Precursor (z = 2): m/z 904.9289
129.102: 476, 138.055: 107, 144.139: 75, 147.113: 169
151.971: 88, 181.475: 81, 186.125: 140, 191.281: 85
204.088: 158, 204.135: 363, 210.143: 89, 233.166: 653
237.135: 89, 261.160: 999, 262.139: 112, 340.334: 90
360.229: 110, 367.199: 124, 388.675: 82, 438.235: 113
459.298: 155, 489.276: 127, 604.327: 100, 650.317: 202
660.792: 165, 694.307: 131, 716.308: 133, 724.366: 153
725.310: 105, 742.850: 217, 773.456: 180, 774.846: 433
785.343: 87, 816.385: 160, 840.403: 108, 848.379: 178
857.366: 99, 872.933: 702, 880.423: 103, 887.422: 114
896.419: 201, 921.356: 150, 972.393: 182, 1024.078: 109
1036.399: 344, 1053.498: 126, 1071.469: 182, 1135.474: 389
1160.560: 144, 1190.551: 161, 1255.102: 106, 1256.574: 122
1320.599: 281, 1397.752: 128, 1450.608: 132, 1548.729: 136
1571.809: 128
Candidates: {"IFVEGKVDYGEYM(+15.99)DK": 0.99}
PTMs: oxidation on M13
Chemical formula: C82H121N17O27S
Bond coverage: 9 of 14
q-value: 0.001
Source protein: Single-stranded DNA-binding protein, mitochondrial (Ssbp1, Q9CYR0)
Protein's organism: Mus musculus
Precursor neutral mass: 1807.843 Da
Stretches of unproven order: G5-K6, Y9-M13
Interpreted peaks: 129.102 (y1-H2O+); 147.113 (y1+); 186.125 (int(GK)); 233.166 (a2+); 261.160 (b2+); 262.139 (y2+); 360.229 (b3+); 489.276 (b4+); 660.792 (y11++); 694.307 (y6-CH4SO+); 716.308 (y12-H2O++); 725.310 (y12++); 742.850 (y13-CH4SO++); 773.456 (b7+); 774.846 (y13++); 816.385 (y14-CH4SO++); 848.379 (y14++); 857.366 (y7-CH4SO+); 896.419 (precursor-NH3++); 921.356 (y7+); 972.393 (y8-CH4SO+); 1036.399 (y8+); 1071.469 (y9-CH4SO+); 1135.474 (y9+); 1256.574 (y11-CH4SO+); 1320.599 (y11+)

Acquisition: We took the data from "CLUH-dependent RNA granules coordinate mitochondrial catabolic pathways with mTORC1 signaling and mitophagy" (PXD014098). Organism of origin: Mus musculus. Conditions of this sample: material: primary hepatocytes; genotype: liver-specific Cluh knockout. Peptides were produced with trypsin as the protease. Peptides were fragmented with HCD and the spectra were recorded on Q Exactive.